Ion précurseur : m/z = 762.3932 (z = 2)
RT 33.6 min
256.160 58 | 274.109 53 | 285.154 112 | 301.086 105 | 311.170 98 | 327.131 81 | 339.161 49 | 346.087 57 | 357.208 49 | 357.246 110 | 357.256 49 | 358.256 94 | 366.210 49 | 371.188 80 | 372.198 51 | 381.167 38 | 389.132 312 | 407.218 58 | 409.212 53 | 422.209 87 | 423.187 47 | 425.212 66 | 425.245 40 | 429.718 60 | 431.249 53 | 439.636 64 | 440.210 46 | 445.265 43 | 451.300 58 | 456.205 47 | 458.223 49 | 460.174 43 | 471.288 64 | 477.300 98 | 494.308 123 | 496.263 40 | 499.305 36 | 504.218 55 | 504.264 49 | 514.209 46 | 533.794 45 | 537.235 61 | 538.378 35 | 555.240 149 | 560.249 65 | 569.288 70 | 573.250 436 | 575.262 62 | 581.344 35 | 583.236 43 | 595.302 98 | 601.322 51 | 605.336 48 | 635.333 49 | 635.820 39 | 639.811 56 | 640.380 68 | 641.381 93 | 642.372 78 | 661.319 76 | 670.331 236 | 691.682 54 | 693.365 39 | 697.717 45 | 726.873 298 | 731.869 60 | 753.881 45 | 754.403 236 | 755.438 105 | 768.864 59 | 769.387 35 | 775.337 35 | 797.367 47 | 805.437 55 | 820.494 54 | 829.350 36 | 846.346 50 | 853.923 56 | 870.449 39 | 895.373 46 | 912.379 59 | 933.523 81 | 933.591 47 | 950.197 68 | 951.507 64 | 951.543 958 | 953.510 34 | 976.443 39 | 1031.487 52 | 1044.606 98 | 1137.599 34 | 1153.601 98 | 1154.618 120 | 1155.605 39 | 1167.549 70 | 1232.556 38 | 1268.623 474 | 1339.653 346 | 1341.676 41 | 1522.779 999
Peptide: ALADSDPVNFHPLK (0.99)
PTMs: none | Chemical formula: C69H106N18O21 | Error: -4.0 ppm | Intensity explained: 43% | Bond coverage: 10 of 13 | From protein: RNA-binding protein ProXp-ala (CCNA_00110, A0A0H3C2S2) | Location: 120-133
Assigned peaks: 311.170 = internal PVN; 357.246 = y3; 371.188 = b4; 389.132 = internal ADSD; 440.210 = b5-18; 458.223 = b5; 494.308 = y4; 533.794 = y9(2+); 555.240 = b6-18; 573.250 = b6; 575.262 = b11-18(2+); 641.381 = y5; 661.319 = y12-18(2+); 670.331 = y12(2+); 726.873 = y13(2+); 753.881 = precursor-17(2+); 769.387 = b8; 951.543 = y8; 1153.601 = y10; 1167.549 = b11; 1268.623 = y11; 1339.653 = y12

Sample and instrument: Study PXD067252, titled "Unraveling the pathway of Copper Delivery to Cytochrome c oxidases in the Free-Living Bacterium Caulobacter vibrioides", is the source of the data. The sample was obtained from Caulobacter vibrioides NA1000. Recorded for this sample: strain: NA1000; material: whole cells. The protein sample was treated with trypsin for digestion. Note that the instrument was timsTOF Pro.